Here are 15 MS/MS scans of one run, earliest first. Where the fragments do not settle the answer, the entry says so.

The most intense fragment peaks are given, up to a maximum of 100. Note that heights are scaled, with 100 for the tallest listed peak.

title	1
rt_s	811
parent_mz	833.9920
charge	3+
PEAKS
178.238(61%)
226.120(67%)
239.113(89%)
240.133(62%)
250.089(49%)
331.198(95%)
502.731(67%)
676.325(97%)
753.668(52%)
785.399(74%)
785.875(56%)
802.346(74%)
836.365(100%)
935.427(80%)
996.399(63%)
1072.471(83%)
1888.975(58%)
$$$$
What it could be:
* HTPNTSDNEGS[Phospho]DTEVC[Carbamidomethyl]GSNSPSK | 0.65
* HTPNTSDNEGSDT[Phospho]EVC[Carbamidomethyl]GSNSPSK | 0.15
* HTPNTS[Phospho]DNEGSDTEVC[Carbamidomethyl]GSNSPSK | 0.05
* anything else | 0.15
Taxon: Mus musculus
Peak assignments (first sequence):
mz,ion
239.113,b2
331.198,y3
676.325,y7
836.365,y8
935.427,y9
996.399,b9

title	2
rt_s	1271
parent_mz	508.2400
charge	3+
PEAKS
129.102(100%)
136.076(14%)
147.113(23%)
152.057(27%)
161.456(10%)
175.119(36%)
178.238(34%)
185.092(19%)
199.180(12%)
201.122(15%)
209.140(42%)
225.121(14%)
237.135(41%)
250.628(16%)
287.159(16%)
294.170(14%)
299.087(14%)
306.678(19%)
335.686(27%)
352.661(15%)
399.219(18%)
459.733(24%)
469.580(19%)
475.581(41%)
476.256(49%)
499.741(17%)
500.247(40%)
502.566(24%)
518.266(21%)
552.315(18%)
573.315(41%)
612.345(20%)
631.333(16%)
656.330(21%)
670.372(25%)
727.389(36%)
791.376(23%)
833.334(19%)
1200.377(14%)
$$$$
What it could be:
* HRHS[Phospho]PTGPPGFPR | 0.98
Error: -0.6 ppm; Share of listed intensity explained: 37%; Taxon: Mus musculus
Peak assignments:
mz,ion
175.119,y1
250.628,b4-H3PO4²⁺
287.159,y5²⁺
294.170,b2
335.686,y6²⁺
475.581,precursor-H3PO4³⁺
476.256,y4
500.247,b4-H3PO4
502.566,precursor-NH3³⁺
573.315,y5
670.372,y6
727.389,y7

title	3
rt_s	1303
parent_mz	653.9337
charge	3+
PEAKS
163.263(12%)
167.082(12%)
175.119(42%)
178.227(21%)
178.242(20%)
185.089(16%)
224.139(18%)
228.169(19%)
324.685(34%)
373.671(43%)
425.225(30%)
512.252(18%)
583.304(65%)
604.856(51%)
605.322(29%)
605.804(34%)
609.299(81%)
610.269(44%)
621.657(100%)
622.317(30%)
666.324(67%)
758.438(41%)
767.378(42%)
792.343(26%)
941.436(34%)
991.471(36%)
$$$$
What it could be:
* RASQS[Phospho]S[Phospho]LESSTGPSYSR | 0.40
* RAS[Phospho]QSS[Phospho]LESSTGPSYSR | 0.25
* RAS[Phospho]QS[Phospho]SLESSTGPSYSR | 0.25
Taxon: Mus musculus
Peak assignments (first sequence):
mz,ion
175.119,y1
425.225,b4-H2O
512.252,y4
609.299,y5
666.324,y6
767.378,y7
792.343,b7-H3PO4
941.436,y9

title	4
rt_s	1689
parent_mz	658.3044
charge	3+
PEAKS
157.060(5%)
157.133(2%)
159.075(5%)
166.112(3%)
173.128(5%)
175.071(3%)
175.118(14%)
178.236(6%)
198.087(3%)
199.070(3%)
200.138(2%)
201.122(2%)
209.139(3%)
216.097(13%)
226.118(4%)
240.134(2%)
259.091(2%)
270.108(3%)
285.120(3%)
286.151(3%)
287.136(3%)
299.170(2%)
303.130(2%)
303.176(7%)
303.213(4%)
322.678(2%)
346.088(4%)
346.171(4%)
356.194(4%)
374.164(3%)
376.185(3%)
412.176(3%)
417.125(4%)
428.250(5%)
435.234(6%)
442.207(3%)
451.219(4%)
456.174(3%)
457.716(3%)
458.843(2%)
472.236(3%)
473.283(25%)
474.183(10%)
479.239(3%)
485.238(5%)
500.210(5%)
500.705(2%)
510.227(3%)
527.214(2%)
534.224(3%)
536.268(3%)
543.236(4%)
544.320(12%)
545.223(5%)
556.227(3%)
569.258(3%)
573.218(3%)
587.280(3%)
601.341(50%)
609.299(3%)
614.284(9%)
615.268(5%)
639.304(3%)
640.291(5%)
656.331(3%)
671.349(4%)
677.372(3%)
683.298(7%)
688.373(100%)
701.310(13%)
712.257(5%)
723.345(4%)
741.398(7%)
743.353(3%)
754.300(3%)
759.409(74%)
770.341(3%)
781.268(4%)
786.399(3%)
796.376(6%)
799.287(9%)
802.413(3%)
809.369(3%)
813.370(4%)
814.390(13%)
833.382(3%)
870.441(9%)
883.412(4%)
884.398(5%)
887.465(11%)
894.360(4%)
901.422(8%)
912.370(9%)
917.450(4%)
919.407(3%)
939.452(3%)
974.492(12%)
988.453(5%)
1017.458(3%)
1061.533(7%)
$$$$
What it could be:
* SAKS[Phospho]EESLSSQASGAGLQR | 0.95
Error: +0.8 ppm; Share of listed intensity explained: 69%; Taxon: Mus musculus
Peak assignments:
mz,ion
157.060,internal SS-H2O
159.075,b2
173.128,internal SL-CO
175.071,internal SS
175.118,y1
198.087,internal SQ-H2O
200.138,internal AK
201.122,internal SL
216.097,internal SQ
259.091,internal EE
285.120,internal SSQ-H2O
286.151,y2-NH3
287.136,internal SQA
299.170,internal GLQ
303.130,internal SSQ
303.176,y2
356.194,b4-H3PO4
374.164,internal SSQA
435.234,y9-H2O²⁺
451.219,b9-H3PO4²⁺
473.283,y4
479.239,y10-NH3²⁺
485.238,b5-H3PO4
544.320,y5
601.341,y6
671.349,y7-NH3
688.373,y7
701.310,b7-H3PO4
712.257,b6
741.398,y8-H2O
759.409,y8
799.287,b7
814.390,b8-H3PO4
870.441,y9-NH3
887.465,y9
894.360,b8-H2O
901.422,b9-H3PO4
912.370,b8
974.492,y10
988.453,b10-H3PO4
1061.533,y11

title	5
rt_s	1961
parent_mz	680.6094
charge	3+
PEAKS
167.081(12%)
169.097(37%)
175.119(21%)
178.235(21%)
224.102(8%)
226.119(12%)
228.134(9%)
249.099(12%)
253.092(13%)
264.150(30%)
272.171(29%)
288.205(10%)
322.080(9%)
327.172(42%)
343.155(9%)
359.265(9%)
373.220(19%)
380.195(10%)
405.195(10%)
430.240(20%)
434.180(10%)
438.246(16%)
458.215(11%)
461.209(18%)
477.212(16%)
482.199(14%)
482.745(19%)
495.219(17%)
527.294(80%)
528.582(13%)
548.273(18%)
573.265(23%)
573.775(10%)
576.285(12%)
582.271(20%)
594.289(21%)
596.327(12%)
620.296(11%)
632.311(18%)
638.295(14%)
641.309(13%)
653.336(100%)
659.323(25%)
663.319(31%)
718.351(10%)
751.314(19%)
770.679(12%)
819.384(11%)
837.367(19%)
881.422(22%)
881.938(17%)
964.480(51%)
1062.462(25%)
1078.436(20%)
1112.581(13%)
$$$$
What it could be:
* EIHDVAGDGDS[Phospho]LGS[Phospho]PGPTR | 0.99
Error: +1.4 ppm; Share of listed intensity explained: 42%; Taxon: Mus musculus
Peak assignments:
mz,ion
175.119,y1
228.134,internal VAG
253.092,internal HD
264.150,y5²⁺
322.080,internal GS[Phospho]P
327.172,y7-H3PO4²⁺
373.220,y3
380.195,b3
430.240,y4
477.212,b4-H2O
495.219,b4
527.294,y5
594.289,b5
653.336,y7-H3PO4
751.314,y7
837.367,b8
1078.436,b11-H3PO4

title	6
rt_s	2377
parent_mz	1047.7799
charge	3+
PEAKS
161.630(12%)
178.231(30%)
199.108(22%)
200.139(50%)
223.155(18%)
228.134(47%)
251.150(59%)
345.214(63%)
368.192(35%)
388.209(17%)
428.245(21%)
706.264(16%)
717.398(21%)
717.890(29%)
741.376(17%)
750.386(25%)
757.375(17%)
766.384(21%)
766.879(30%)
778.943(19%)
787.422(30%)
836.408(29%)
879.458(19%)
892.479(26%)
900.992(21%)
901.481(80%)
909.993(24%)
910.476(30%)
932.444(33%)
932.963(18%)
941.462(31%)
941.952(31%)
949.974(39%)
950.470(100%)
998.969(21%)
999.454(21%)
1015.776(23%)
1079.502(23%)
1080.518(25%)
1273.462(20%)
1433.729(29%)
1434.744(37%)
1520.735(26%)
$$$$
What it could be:
* LHHYDERS[Phospho]DGESDSPEKEAEFAPYPR | 0.30
* LHHY[Phospho]DERSDGESDSPEKEAEFAPYPR | 0.25
* LHHYDERSDGES[Phospho]DSPEKEAEFAPYPR | 0.25
* LHHYDERSDGESDS[Phospho]PEKEAEFAPYPR | 0.05
Taxon: Mus musculus
Peak assignments (first sequence):
mz,ion
223.155,a2
251.150,b2
388.209,b3
750.386,y6
932.444,y8-H2O
950.470,y8
1079.502,y9
1273.462,b10-NH3
1433.729,y12
1434.744,y12 iso1
1520.735,y13

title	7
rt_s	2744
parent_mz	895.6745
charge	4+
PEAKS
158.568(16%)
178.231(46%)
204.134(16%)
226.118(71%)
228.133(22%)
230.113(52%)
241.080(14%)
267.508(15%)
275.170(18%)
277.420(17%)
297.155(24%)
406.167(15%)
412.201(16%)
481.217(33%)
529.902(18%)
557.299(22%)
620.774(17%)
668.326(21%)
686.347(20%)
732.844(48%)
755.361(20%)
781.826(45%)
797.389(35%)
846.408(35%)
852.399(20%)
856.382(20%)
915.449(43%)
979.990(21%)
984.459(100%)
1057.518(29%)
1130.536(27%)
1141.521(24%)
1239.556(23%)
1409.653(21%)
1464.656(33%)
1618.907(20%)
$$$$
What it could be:
* AGPAWMVTRS[Phospho]EGHEEKPLPPAQSQTQEGGPAAGK | 0.55
* AGPAWMVT[Phospho]RSEGHEEKPLPPAQSQTQEGGPAAGK | 0.30
Taxon: Mus musculus
Peak assignments (first sequence):
mz,ion
204.134,y2
226.118,b3
275.170,y3
297.155,b4
412.201,internal GPAW
557.299,y7
668.326,y8-H2O
686.347,y8
797.389,y9-NH3
915.449,y10
979.990,b18-H3PO4²⁺
1130.536,y12
1409.653,y15-NH3

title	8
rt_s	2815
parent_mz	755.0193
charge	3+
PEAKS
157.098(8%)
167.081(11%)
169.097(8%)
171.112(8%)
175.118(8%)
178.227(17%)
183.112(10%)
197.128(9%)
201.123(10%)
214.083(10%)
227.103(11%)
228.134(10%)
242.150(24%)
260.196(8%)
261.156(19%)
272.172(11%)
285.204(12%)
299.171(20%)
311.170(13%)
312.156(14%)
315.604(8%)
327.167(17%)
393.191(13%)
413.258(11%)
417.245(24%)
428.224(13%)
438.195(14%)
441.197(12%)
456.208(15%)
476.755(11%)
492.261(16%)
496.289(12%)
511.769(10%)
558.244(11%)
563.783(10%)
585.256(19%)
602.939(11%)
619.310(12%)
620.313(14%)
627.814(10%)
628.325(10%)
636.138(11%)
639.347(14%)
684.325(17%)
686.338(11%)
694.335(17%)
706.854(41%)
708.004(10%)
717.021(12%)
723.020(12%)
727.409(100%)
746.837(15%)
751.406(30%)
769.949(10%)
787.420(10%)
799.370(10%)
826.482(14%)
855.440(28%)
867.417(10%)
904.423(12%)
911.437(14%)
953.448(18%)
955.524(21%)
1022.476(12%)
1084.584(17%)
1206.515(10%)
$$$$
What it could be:
* KRQPEFS[Phospho]PSSQC[Carbamidomethyl]PSAHVQL | 0.99
Error: +4.8 ppm; Share of listed intensity explained: 24%; Taxon: Mus musculus
Peak assignments:
mz,ion
242.150,y2-H2O
285.204,b2
413.258,b3
428.224,b7-H3PO4²⁺
476.755,b8-H3PO4²⁺
496.289,y4
563.783,b10-H3PO4²⁺
620.313,internal PSAHVQ
627.814,b11-H3PO4²⁺
639.347,b5
751.406,y7
855.440,b7-H3PO4
911.437,y8
953.448,b17-H3PO4²⁺
1022.476,y9-NH3
1206.515,b10-H2O

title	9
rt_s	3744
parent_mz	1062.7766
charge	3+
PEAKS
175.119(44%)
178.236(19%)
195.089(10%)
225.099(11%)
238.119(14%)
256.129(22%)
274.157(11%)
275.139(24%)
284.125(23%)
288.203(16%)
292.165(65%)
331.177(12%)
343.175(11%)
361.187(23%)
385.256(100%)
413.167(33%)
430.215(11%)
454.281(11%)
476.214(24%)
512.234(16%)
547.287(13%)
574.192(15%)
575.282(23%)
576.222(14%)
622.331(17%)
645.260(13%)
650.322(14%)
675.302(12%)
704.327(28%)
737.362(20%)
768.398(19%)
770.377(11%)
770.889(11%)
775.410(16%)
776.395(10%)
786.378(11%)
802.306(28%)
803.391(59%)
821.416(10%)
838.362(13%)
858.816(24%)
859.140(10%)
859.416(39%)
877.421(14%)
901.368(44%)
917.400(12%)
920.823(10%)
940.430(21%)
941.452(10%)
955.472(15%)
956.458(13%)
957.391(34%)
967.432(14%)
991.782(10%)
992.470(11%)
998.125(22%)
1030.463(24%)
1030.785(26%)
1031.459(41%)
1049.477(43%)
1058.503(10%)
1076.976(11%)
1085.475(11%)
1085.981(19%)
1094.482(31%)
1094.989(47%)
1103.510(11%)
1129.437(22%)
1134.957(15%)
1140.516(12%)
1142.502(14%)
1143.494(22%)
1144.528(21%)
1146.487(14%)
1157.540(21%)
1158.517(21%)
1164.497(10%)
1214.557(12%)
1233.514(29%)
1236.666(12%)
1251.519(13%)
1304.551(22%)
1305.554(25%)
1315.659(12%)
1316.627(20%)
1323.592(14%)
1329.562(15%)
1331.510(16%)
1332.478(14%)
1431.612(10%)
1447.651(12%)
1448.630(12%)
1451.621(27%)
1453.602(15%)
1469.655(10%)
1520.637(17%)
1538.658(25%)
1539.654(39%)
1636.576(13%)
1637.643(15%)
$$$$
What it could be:
* KYS[Phospho]DVEVPASVTGHSFASDGDSGTC[Carbamidomethyl]S[Phospho]PLR | 0.90
Error: +0.9 ppm; Share of listed intensity explained: 55%; Taxon: Mus musculus
Peak assignments:
mz,ion
175.119,y1
195.089,internal GH
225.099,internal HS
238.119,internal PAS-H2O
256.129,internal PAS
274.157,b2-H2O
275.139,b2-NH3
288.203,y2
292.165,b2
361.187,b3-H3PO4
385.256,y3
430.215,y8-H3PO4²⁺
454.281,y4-H3PO4
476.214,b4-H3PO4
574.192,b4
575.282,b5-H3PO4
704.327,b6-H3PO4
770.377,b15-H3PO4²⁺
802.306,b6
803.391,b7-H3PO4
838.362,y16-H3PO4²⁺
859.416,y8-H3PO4
901.368,b7
917.400,y18-H3PO4²⁺
957.391,y8
1031.459,y10-H3PO4
1058.503,b10-H3PO4
1094.482,y22-H3PO4²⁺
1094.989,y22-H3PO4²⁺ iso1
1129.437,y10
1134.957,y22-NH3²⁺
1143.494,y22²⁺
1146.487,y11-H3PO4
1233.514,y12-H3PO4
1304.551,y13-H3PO4
1305.554,y13-H3PO4 iso1
1315.659,b13-H3PO4
1331.510,y12
1451.621,y14-H3PO4
1520.637,y28-H2O²⁺
1538.658,y15-H3PO4
1539.654,y15-H3PO4 iso1

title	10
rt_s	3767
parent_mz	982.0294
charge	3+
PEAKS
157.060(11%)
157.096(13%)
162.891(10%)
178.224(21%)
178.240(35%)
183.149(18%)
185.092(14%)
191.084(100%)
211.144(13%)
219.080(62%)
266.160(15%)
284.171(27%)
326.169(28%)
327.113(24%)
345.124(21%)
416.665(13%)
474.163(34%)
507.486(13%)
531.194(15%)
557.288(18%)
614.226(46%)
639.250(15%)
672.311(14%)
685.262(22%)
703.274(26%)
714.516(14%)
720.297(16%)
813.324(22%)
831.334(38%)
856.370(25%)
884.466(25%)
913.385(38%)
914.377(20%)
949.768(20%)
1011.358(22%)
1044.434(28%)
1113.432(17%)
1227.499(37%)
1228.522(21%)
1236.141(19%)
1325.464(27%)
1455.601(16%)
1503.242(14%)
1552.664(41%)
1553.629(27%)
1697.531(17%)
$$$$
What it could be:
* SMFPSC[Carbamidomethyl]EGTAQPLDNS[Phospho]MGDS[Phospho]DC[Carbamidomethyl]LHK | 0.60
* SMFPS[Phospho]C[Carbamidomethyl]EGTAQPLDNSMGDS[Phospho]DC[Carbamidomethyl]LHK | 0.20
* SMFPSC[Carbamidomethyl]EGT[Phospho]AQPLDNSMGDS[Phospho]DC[Carbamidomethyl]LHK | 0.05
Taxon: Mus musculus
Peak assignments (first sequence):
mz,ion
191.084,a2
219.080,b2
266.160,y2-H2O
284.171,y2
326.169,internal PLD
327.113,internal PSC[Carbamidomethyl]-H2O
345.124,internal PSC[Carbamidomethyl]
474.163,internal PSC[Carbamidomethyl]E
557.288,y4
672.311,y5
913.385,y8-H3PO4
1011.358,y8
1325.464,y11-H3PO4

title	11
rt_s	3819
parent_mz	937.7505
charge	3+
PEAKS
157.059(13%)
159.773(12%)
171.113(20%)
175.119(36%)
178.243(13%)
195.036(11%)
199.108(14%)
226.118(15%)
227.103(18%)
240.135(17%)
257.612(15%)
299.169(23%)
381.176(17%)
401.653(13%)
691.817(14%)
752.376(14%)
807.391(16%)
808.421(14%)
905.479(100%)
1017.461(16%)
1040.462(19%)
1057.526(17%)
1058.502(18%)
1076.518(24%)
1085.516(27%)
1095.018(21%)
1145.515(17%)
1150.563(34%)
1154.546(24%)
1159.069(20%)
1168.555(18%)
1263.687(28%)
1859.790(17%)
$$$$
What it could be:
* GLQFGSSFQRHS[Phospho]EPST[Phospho]PTQYGALR | 0.20
* GLQFGSSFQRHSEPS[Phospho]T[Phospho]PTQYGALR | 0.15
* GLQFGS[Phospho]SFQRHSEPST[Phospho]PTQYGALR | 0.10
* GLQFGSSFQRHS[Phospho]EPS[Phospho]TPTQYGALR | 0.10
* anything else | 0.45
Peak assignments (first sequence):
mz,ion
171.113,b2
175.119,y1
299.169,b3
808.421,y7
905.479,y8
1859.790,y15

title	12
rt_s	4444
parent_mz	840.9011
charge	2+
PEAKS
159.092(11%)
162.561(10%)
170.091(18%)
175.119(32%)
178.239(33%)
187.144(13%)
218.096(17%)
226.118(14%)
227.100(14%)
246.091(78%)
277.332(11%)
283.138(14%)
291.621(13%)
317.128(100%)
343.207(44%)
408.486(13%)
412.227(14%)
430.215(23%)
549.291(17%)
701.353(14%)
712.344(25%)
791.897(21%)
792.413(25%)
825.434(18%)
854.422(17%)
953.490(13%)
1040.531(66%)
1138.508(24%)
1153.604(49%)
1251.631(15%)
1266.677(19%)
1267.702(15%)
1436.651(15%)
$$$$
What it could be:
* NMALLSQLYHS[Phospho]PAR | 0.99
Error: +1.3 ppm; Share of listed intensity explained: 62%; Taxon: Mus musculus
Peak assignments:
mz,ion
175.119,y1
218.096,a2
246.091,b2
317.128,b3
343.207,y3
412.227,y4-H3PO4
430.215,b4
549.291,y5-H3PO4
712.344,y6-H3PO4
791.897,precursor-H3PO4²⁺
825.434,y7-H3PO4
953.490,y8-H3PO4
1040.531,y9-H3PO4
1138.508,y9
1266.677,y11-H3PO4

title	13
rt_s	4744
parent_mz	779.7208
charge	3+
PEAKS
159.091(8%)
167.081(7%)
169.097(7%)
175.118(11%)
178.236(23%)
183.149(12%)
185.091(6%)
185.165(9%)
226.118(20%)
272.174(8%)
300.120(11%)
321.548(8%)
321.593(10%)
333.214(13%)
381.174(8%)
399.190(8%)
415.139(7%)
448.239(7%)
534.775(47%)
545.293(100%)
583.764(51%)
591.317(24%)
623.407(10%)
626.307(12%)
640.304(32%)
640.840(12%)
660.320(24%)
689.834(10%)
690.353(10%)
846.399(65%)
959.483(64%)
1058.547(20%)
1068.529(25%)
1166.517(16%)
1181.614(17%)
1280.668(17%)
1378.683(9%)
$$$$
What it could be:
* KGRIS[Phospho]VGSDADLVIWDPDSVK | 0.55
* KGRISVGS[Phospho]DADLVIWDPDSVK | 0.35
Taxon: Mus musculus
Peak assignments (first sequence):
mz,ion
159.091,immonium W
169.097,b2-NH3
300.120,internal PDS
333.214,y3
399.190,internal PDSV
448.239,y4
534.775,b11-H3PO4²⁺
545.293,y5
583.764,b11²⁺
591.317,b12-H3PO4²⁺
623.407,b6-H3PO4
640.304,b12²⁺
660.320,y6
689.834,b13²⁺
846.399,y7
959.483,y8
1058.547,y9
1068.529,b11-H3PO4
1166.517,b11
1181.614,b12-H3PO4
1378.683,b13

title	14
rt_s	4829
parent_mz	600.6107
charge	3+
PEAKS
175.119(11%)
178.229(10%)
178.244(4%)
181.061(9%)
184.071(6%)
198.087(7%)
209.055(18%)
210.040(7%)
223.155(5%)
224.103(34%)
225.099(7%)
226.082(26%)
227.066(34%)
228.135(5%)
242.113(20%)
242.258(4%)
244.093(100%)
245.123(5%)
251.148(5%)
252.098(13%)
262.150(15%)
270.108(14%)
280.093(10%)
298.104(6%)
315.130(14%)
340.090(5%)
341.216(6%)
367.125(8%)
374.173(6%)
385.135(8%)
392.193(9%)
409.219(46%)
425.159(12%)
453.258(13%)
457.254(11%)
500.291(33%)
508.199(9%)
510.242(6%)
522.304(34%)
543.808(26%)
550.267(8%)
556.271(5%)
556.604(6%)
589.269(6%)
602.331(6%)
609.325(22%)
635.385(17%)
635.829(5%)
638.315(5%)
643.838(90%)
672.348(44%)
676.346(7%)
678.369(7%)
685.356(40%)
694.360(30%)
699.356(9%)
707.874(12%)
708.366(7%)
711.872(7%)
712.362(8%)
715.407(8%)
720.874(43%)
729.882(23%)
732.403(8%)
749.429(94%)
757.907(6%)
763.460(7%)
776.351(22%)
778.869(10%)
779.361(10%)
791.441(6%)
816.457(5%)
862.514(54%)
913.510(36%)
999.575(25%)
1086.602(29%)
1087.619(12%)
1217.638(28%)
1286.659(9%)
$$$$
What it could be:
* DQATS[Phospho]MSHINLLFSR | 0.98
Error: +1.6 ppm; Share of listed intensity explained: 60%; Taxon: Mus musculus
Peak assignments:
mz,ion
175.119,y1
223.155,internal HI-CO
225.099,internal SH
226.082,b2-H2O
227.066,b2-NH3
228.135,internal IN
244.093,b2
245.123,y2-NH3
251.148,internal HI
262.150,y2
298.104,b3-NH3
315.130,b3
340.090,internal ATS[Phospho]
341.216,internal INL
392.193,y3-NH3
409.219,y3
500.291,y8²⁺
522.304,y4
543.808,y9²⁺
609.325,y10²⁺
635.385,y5
643.838,y11-H3PO4²⁺
694.360,y12-H3PO4²⁺
729.882,y13-H3PO4²⁺
732.403,y6-NH3
749.429,y6
778.869,y13²⁺
862.514,y7
999.575,y8
1086.602,y9
1217.638,y10
1286.659,y11-H3PO4

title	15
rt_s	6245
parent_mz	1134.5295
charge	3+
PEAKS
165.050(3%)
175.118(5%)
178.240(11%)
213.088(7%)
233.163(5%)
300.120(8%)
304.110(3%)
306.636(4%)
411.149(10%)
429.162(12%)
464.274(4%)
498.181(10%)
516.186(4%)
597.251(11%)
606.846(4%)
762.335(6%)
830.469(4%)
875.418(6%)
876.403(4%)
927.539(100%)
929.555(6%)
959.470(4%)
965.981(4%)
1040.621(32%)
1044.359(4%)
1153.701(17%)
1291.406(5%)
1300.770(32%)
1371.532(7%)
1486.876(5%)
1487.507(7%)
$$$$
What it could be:
* QTSSS[Phospho]EESDEMPVPDSESVFIIPGSVLLWR | 0.20
* QTSSSEES[Phospho]DEMPVPDSESVFIIPGSVLLWR | 0.20
* QTSS[Phospho]SEESDEMPVPDSESVFIIPGSVLLWR | 0.20
* QTS[Phospho]SSEESDEMPVPDSESVFIIPGSVLLWR | 0.15
* anything else | 0.25
Peak assignments (first sequence):
mz,ion
175.118,y1
213.088,b2-NH3
300.120,b3-NH3
429.162,internal PDSE
464.274,y8²⁺
927.539,y8
1040.621,y9
1153.701,y10
1291.406,b11
1300.770,y11
1486.876,y13
1487.507,b13

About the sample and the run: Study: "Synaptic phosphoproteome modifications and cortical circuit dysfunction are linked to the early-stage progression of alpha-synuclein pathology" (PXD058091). The sample was obtained from Mus musculus. The sample: strain: C57; material: sensorimotor cortex homogenate; treatment: alpha-synuclein preformed fibrils; time: 3 months post-injection; extract: phosphopeptide enrichment (PolyMAC). Proteins were subjected to digestion with trypsin. MS/MS on Orbitrap Fusion Lumos, fragmentation by HCD.